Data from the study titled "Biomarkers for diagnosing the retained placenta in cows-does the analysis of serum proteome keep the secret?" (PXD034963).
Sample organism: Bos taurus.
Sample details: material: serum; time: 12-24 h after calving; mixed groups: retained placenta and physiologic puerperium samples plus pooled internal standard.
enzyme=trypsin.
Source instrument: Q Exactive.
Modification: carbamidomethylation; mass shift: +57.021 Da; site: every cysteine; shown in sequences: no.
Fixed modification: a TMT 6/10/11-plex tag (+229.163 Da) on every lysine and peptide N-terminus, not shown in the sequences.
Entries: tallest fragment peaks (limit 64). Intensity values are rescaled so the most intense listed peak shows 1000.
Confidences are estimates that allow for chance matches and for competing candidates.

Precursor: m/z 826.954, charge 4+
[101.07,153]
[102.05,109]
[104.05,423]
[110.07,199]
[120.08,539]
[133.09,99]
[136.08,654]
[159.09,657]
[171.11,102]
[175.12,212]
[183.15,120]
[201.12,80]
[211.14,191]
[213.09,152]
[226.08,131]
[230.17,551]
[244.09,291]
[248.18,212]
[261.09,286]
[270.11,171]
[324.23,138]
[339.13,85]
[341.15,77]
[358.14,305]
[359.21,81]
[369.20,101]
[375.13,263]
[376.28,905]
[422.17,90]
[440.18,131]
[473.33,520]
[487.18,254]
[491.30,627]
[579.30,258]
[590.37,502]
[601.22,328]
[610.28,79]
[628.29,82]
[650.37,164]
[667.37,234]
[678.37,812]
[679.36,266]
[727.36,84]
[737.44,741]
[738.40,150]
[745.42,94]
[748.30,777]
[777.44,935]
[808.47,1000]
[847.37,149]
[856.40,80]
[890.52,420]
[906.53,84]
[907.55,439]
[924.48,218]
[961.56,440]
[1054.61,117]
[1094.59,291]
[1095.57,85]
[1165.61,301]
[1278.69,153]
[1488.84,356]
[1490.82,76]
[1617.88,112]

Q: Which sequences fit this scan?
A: EYGVVLAPDGSTVAVEPLLAGLWAGLQGHR
Confidence: firm, 99%

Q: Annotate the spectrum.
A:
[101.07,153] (imm(Q))
[102.05,109] (imm(E))
[104.05,423] (unassigned)
[110.07,199] (imm(H))
[120.08,539] (unassigned)
[133.09,99] (unassigned)
[136.08,654] (imm(Y))
[159.09,657] (imm(W))
[171.11,102] (unassigned)
[175.12,212] (y1)
[183.15,120] (unassigned)
[201.12,80] (unassigned)
[211.14,191] (unassigned)
[213.09,152] (unassigned)
[226.08,131] (unassigned)
[230.17,551] (whole tag)
[244.09,291] (unassigned)
[248.18,212] (unassigned)
[261.09,286] (unassigned)
[270.11,171] (internal-PDG)
[324.23,138] (internal-PLL)
[339.13,85] (unassigned)
[341.15,77] (internal-APDG)
[358.14,305] (unassigned)
[359.21,81] (b1)
[369.20,101] (y3)
[375.13,263] (unassigned)
[376.28,905] (unassigned)
[422.17,90] (unassigned)
[440.18,131] (unassigned)
[473.33,520] (unassigned)
[487.18,254] (unassigned)
[491.30,627] (unassigned)
[579.30,258] (b3)
[590.37,502] (unassigned)
[601.22,328] (unassigned)
[610.28,79] (unassigned)
[628.29,82] (unassigned)
[650.37,164] (a4)
[667.37,234] (y6)
[678.37,812] (b4)
[679.36,266] (unassigned)
[727.36,84] (unassigned)
[737.44,741] (unassigned)
[738.40,150] (y7)
[745.42,94] (unassigned)
[748.30,777] (unassigned)
[777.44,935] (b5)
[808.47,1000] (unassigned)
[847.37,149] (unassigned)
[856.40,80] (unassigned)
[890.52,420] (b6)
[906.53,84] (unassigned)
[907.55,439] (unassigned)
[924.48,218] (y8)
[961.56,440] (b7)
[1054.61,117] (unassigned)
[1094.59,291] (y10)
[1095.57,85] (unassigned)
[1165.61,301] (y11)
[1278.69,153] (y12)
[1488.84,356] (y14)
[1490.82,76] (unassigned)
[1617.88,112] (y15)

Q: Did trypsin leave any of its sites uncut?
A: None were missed.

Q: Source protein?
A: Peptidoglycan recognition protein 1 (PGLYRP2, E1BH94), residues 117 to 146.

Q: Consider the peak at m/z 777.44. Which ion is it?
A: m/z 777.44, ion b5, the first 5 residues (EYGVV), charge 1+.

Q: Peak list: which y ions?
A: y1, y3, y6, y7, y8, y10, y11, y12, y14 and y15.